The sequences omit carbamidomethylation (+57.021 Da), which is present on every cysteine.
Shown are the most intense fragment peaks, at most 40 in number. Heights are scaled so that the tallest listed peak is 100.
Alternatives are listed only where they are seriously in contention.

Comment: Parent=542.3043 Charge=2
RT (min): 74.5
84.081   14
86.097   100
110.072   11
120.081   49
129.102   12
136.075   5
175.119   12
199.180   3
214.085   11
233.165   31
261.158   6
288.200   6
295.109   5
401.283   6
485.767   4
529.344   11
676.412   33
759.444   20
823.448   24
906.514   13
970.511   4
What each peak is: 175.119 y1, 288.200 y2, 401.283 y3, 529.344 y4, 676.412 y5, 823.448 y6, 970.511 y7, 485.767 y7^2+, 261.158 b2, 759.444 y6-CH4SO, 906.514 y7-CH4SO, 233.165 a2, 295.109 internal FM[+15.9949], 86.097 immonium L/I, 120.081 immonium F
Assignment: IFM[+15.9949]FQLLR, probability 0.90; else LFM[+15.9949]FQLLR, probability 0.10
Modifications: oxidation on M3
Chemical formula: C52H82N12O11S
Intensity explained: 85%
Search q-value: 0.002
Precursor neutral mass: 1082.594 Da
Order not fixed by the main ion series: none

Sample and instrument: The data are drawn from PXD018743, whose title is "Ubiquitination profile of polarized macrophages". Species: Mus musculus. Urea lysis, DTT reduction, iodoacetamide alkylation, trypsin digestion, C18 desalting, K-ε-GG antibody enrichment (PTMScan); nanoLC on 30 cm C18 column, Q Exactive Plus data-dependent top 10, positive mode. Protein cleavage by trypsin. Fragmented using HCD.